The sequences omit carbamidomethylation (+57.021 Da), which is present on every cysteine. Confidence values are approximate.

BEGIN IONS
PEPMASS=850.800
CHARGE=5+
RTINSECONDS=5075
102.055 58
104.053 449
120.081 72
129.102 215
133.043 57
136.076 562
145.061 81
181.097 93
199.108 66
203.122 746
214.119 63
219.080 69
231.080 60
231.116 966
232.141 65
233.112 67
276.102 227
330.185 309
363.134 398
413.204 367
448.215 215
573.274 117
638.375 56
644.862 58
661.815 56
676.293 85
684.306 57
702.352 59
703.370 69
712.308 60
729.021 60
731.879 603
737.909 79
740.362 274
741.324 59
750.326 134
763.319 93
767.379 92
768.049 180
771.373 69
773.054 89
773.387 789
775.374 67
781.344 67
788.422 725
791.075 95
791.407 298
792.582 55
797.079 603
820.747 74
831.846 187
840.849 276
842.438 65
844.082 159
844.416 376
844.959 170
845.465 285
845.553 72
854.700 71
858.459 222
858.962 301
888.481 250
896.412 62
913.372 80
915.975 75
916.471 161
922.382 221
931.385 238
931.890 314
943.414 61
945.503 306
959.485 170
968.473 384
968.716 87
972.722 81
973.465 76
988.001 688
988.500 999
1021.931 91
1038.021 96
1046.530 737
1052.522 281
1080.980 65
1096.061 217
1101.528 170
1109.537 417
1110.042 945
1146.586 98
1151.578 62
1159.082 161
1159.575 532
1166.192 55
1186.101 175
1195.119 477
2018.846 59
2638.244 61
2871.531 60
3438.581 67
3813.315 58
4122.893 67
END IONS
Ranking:
* SGMSPEQSRFQSDSSSYPTVDSNSLLGQSRLETAESKEK | 0.90
Chemical formula: C175H281N51O70S | Monoisotopic mass: 4248.9717 Da | Cleavages seen: 13 of 38 | Protein match: Serine/arginine repetitive matrix protein 2 (SRRM2, Q9UQ35) | Order not shown by the fragments: S1-G2, P5-Y17, D21-S22, Q28-K39
Ions assigned: 703.370 y12++, 731.879 y13++ +G, 788.422 y14++ +L, 844.959 y15++ +L, 888.481 y16++ +S, 945.503 y17++ +N, 1046.530 y19++ +DS, 1096.061 y20++ +V, 1146.586 y21++ +T, 1195.119 y22++ +P, 797.079 y22+++, 145.061 b2 +SG, 276.102 b3 +M, 363.134 b4 +S, 931.385 b17++, 129.102 y1-H2O, 775.374 y7-NH3, 1038.021 y19-NH3++, 1186.101 y22-H2O++, 840.849 b16-H2O++, 922.382 b17-H2O++, 1021.931 b19-NH3++, 413.204 internal PTVD, 102.055 immonium E, 104.053 immonium M, 120.081 immonium F, 136.076 immonium Y, 845.465 y15++ isotope, 931.890 b17++ isotope

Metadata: The sample originates from Homo sapiens. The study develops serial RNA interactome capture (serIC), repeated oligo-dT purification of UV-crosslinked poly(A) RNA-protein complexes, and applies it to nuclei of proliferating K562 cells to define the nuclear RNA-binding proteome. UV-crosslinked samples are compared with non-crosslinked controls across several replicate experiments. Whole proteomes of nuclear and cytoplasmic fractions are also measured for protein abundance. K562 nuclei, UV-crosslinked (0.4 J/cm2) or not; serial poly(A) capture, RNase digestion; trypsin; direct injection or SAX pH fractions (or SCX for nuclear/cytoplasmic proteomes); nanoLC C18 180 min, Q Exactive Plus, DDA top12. Recorded for this sample: strain: K562; material: cytoplasmic fraction; extract: total protein; method: nanoLC-MS/MS Q Exactive Plus, data-dependent. Digest: trypsin. Fragmentation method: HCD.